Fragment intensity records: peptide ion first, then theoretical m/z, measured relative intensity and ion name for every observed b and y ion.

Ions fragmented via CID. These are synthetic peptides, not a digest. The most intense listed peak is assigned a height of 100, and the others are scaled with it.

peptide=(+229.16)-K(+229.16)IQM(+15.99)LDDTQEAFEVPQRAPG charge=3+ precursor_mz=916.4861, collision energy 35
350.760 [3] = b2++
400.230 [7] = y4
414.789 [5] = b3++
427.230 [1] = y8++
488.307 [4] = b4++
500.764 [2] = y9++
528.289 [4] = y5
544.849 [4] = b5++
587.428 [12] = b1
602.362 [19] = b6++
625.342 [100] = y6
659.876 [28] = b7++
664.833 [4] = y12++
700.512 [9] = b2
710.400 [9] = b8++
715.357 [4] = y13++
724.410 [35] = y7
772.871 [5] = y14++
774.429 [18] = b9++
828.571 [16] = b3
830.384 [12] = y15++
838.950 [45] = b10++
853.453 [28] = y8
874.469 [46] = b11++
886.926 [4] = y16++
948.003 [17] = b12++
960.444 [1] = y17++
975.606 [3] = b4
1000.521 [28] = y9
1012.524 [81] = b13++
1024.473 [2] = y18++
1062.058 [97] = b14++
1071.558 [24] = y10
1081.015 [2] = y19++
1088.690 [2] = b5
1110.585 [1] = b15++
1174.614 [4] = b16++
1200.601 [13] = y11
1203.717 [3] = b6
1252.665 [5] = b17++
1288.183 [11] = b18++
1318.744 [4] = b7
1328.659 [4] = y12
1419.792 [2] = b8
1429.707 [13] = y13
1544.734 [8] = y14
1547.850 [2] = b9
1659.761 [2] = y15
1676.893 [3] = b10

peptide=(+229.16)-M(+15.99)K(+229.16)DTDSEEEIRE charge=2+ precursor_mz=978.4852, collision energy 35
417.246 [20] = y3
675.331 [10] = y5
849.490 [20] = b3
891.405 [100] = y7
904.959 [20] = b11++
1065.565 [40] = b5
1107.480 [40] = y9

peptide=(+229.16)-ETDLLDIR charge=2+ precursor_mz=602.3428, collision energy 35
175.119 [2] = y1
288.203 [71] = y2
359.213 [1] = b1
575.287 [18] = b3
629.398 [13] = y5
688.371 [3] = b4
801.456 [3] = b5
845.473 [1] = y7
916.482 [100] = b6
1029.567 [2] = b7

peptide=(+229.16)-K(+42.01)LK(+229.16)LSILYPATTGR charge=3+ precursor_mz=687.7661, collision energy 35
232.140 [2] = y2
333.188 [3] = y3
400.276 [15] = b1
434.236 [2] = y4
435.812 [28] = b3++
492.355 [28] = b4++
505.273 [7] = y5
513.360 [8] = b2
535.871 [56] = b5++
592.413 [84] = b6++
602.326 [69] = y6
648.955 [80] = b7++
730.486 [100] = b8++
765.389 [36] = y7
774.969 [15] = y12++
779.013 [2] = b9++
814.531 [18] = b10++
831.511 [39] = y13++
865.055 [2] = b11++
878.473 [38] = y8
915.579 [1] = b12++
944.090 [3] = b13++
991.557 [14] = y9
1078.589 [12] = y10
1183.818 [4] = b6
1191.673 [3] = y11
1296.902 [3] = b7
1459.965 [3] = b8

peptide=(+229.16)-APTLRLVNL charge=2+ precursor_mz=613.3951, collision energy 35
246.145 [3] = y2
301.207 [37] = b1
384.750 [17] = b5++
398.260 [2] = b2
441.292 [6] = b6++
490.826 [19] = b7++
499.308 [16] = b3
547.848 [78] = b8++
727.482 [3] = y6
768.493 [1] = b5
828.530 [1] = y7
881.577 [2] = b6
925.583 [100] = y8
980.645 [4] = b7

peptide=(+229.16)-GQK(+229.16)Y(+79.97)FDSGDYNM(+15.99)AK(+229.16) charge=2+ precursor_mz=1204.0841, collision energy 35
376.276 [7] = y1
415.250 [2] = b2
447.313 [5] = y2
594.348 [3] = y3
696.819 [1] = y10++
708.391 [5] = y4
768.860 [1] = b9++
772.508 [7] = b3
850.392 [2] = b10++
871.455 [49] = y5
907.414 [2] = b11++
980.931 [2] = b12++
986.481 [4] = y6
996.963 [5] = y12++
1015.538 [7] = b4
1016.450 [3] = b13++
1043.503 [9] = y7
1130.535 [69] = y8
1245.562 [4] = y9
1277.633 [100] = b6
1364.665 [2] = b7
1392.630 [5] = y10
1421.687 [3] = b8
1536.714 [65] = b9
1635.660 [2] = y11
1699.777 [5] = b10
1813.820 [3] = b11
1960.855 [2] = b12

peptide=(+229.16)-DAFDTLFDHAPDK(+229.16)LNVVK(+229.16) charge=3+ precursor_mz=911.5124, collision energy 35
345.197 [10] = b1
376.276 [41] = y1
416.234 [6] = b2
475.344 [12] = y2
563.303 [8] = b3
574.413 [6] = y3
579.902 [92] = y6++
637.416 [5] = y7++
646.311 [19] = b9++
678.330 [56] = b4
681.830 [16] = b10++
685.942 [100] = y8++
688.456 [17] = y4
721.461 [53] = y9++
730.356 [3] = b11++
779.377 [11] = b5
787.870 [14] = b12++
789.990 [98] = y10++
801.540 [15] = y5
847.504 [23] = y11++
892.461 [15] = b6
921.038 [3] = y12++
966.499 [4] = b13++
977.580 [13] = y13++
1023.041 [10] = b14++
1028.104 [52] = y14++
1039.530 [13] = b7
1080.062 [10] = b15++
1085.617 [5] = y15++
1129.597 [18] = b16++
1154.557 [71] = b8
1158.797 [18] = y6
1179.131 [11] = b17++
1194.670 [14] = y17++
1273.824 [2] = y7
1291.616 [17] = b9
1362.653 [16] = b10
1370.877 [29] = y8
1441.914 [6] = y9
1574.732 [15] = b12
1578.973 [1] = y10
1694.000 [1] = y11

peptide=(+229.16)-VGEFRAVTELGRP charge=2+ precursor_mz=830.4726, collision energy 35
329.239 [7] = b1
386.260 [2] = b2
442.277 [24] = y4
515.303 [20] = b3
545.316 [4] = b8++
571.320 [4] = y5
573.325 [22] = y10++
609.838 [9] = b9++
662.371 [4] = b4
666.380 [7] = b10++
672.367 [11] = y6
694.890 [11] = b11++
771.436 [13] = y7
772.941 [100] = b12++
818.472 [4] = b5
842.473 [11] = y8
988.578 [4] = b7
1089.625 [2] = b8
1145.643 [11] = y10
1218.668 [28] = b9
1331.752 [4] = b10
1388.774 [4] = b11

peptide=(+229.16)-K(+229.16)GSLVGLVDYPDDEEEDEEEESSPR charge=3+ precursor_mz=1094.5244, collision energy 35
352.664 [2] = y6++
366.244 [2] = b3++
422.786 [4] = b4++
446.236 [3] = y4
472.321 [5] = b5++
500.831 [13] = b6++
557.373 [21] = b7++
575.278 [4] = y5
587.428 [2] = b1
606.908 [15] = b8++
664.421 [100] = b9++
704.321 [5] = y6
731.482 [6] = b3
732.784 [4] = y12++
745.953 [26] = b10++
794.479 [2] = b11++
833.364 [5] = y7
844.566 [4] = b4
851.993 [8] = b12++
896.337 [15] = y15++
909.506 [13] = b13++
943.634 [6] = b5
962.406 [8] = y8
974.027 [5] = b14++
977.869 [6] = y16++
1000.656 [4] = b6
1038.549 [5] = b15++
1077.433 [6] = y9
1113.740 [6] = b7
1160.583 [7] = b17++
1169.969 [1] = y20++
1206.476 [5] = y10
1212.808 [6] = b8
1225.105 [4] = b18++
1289.626 [3] = b19++
1327.835 [13] = b9
1335.518 [6] = y11
1354.147 [5] = b20++
1418.669 [5] = b21++
1464.561 [8] = y12
1490.898 [10] = b10
1505.701 [3] = b23++
1579.588 [5] = y13
1694.615 [3] = y14
1791.667 [19] = y15
1954.731 [8] = y16

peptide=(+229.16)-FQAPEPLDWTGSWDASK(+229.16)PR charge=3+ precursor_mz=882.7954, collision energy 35
272.172 [5] = y2
358.734 [3] = y4++
377.239 [16] = b1
394.253 [59] = y5++
451.766 [3] = y6++
505.297 [5] = b2
544.806 [5] = y7++
576.334 [5] = b3
588.322 [5] = y8++
616.833 [11] = y9++
629.430 [9] = y3
667.357 [20] = y10++
716.462 [10] = y4
760.396 [17] = y11++
787.499 [44] = y5
802.430 [7] = b5
817.910 [26] = y12++
899.482 [1] = b6
902.526 [23] = y6
922.978 [100] = y14++
987.500 [3] = y15++
1012.567 [2] = b7
1036.026 [74] = y16++
1071.545 [49] = y17++
1088.605 [16] = y7
1127.593 [37] = b8
1135.574 [17] = y18++
1175.637 [13] = y8
1188.107 [11] = b17++
1232.658 [46] = y9
1236.634 [15] = b18++
1313.673 [6] = b9
1333.706 [31] = y10
1414.720 [3] = b10
1471.742 [1] = b11
1519.786 [8] = y11
1558.774 [2] = b12
1634.812 [3] = y12
1844.949 [2] = y14
1859.880 [14] = b14

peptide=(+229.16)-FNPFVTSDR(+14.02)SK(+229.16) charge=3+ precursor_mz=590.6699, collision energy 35
188.642 [6] = y1++
317.216 [100] = y3++
374.729 [6] = y4++
376.276 [28] = y1
377.239 [22] = b1
418.245 [11] = y5++
463.308 [67] = y2
468.769 [11] = y6++
491.282 [83] = b2
518.303 [11] = y7++
633.424 [17] = y3
640.364 [72] = y9++
654.351 [6] = b9++
697.385 [61] = y10++
735.403 [33] = b4
834.471 [33] = b5
835.484 [17] = y5
935.519 [11] = b6
936.531 [11] = y6
1022.551 [6] = b7
1137.578 [44] = b8

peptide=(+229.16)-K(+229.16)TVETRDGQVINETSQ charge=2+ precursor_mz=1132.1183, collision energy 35
578.242 [4] = y5
587.428 [24] = b1
623.805 [3] = y11++
673.396 [6] = b8++
674.329 [1] = y12++
688.476 [9] = b2
691.326 [3] = y6
737.425 [19] = b9++
786.959 [22] = b10++
787.544 [24] = b3
788.384 [4] = y14++
790.394 [2] = y7
843.501 [24] = b11++
900.523 [42] = b12++
916.587 [67] = b4
918.453 [2] = y8
965.044 [96] = b13++
975.474 [12] = y9
1015.568 [38] = b14++
1017.634 [8] = b5
1059.084 [53] = b15++
1090.501 [1] = y10
1173.736 [9] = b6
1246.602 [6] = y11
1288.763 [100] = b7
1345.784 [4] = b8
1347.650 [55] = y12
1473.843 [6] = b9
1476.693 [8] = y13
1572.911 [7] = b10
1575.761 [7] = y14
1676.809 [19] = y15
1685.995 [9] = b11
1800.038 [1] = b12
1929.081 [1] = b13